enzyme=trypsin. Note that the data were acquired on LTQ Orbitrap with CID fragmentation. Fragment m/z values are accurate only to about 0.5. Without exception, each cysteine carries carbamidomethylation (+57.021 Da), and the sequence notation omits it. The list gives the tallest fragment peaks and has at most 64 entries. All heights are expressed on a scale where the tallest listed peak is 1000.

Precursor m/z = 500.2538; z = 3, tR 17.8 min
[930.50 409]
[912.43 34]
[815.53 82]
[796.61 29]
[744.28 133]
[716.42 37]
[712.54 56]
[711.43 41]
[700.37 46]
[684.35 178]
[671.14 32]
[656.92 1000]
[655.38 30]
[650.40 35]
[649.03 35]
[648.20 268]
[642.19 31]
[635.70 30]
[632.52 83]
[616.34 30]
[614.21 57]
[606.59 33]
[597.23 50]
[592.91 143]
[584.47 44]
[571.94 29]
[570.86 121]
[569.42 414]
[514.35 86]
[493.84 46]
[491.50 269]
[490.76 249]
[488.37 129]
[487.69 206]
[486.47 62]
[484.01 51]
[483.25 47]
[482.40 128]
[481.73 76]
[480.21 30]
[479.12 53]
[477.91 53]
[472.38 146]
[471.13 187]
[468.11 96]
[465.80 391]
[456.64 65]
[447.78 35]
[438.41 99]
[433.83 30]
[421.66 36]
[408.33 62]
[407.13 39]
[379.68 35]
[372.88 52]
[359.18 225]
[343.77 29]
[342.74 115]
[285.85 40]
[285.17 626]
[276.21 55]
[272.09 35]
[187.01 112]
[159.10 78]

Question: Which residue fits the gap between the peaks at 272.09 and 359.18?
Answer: Difference 87.09, in line with serine (S) (residue mass 87.03).

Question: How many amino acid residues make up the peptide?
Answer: Number of residues: 13.

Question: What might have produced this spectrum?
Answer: SVQKQDEDPLSPR
Match confidence: near certain, 99%

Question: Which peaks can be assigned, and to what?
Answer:
y2: 272.09
y3: 359.18
y4: 472.38
y5: 569.42
y5^2: 285.17
y6: 684.35
y6^2: 342.74
y10^2: 592.91
y11^2: 656.92
y11^3: 438.41
b2: 187.01
b7: 815.53
b7^2: 408.33
b8: 930.50
b8^2: 465.80
b9^2: 514.35
b10^2: 570.86
a2: 159.10

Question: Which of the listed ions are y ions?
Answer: y2, y3, y4, y5, y6, y10 and y11.

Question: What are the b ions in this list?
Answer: b2, b7, b8, b9 and b10.

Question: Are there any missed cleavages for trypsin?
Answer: 1 left uncut: after K4.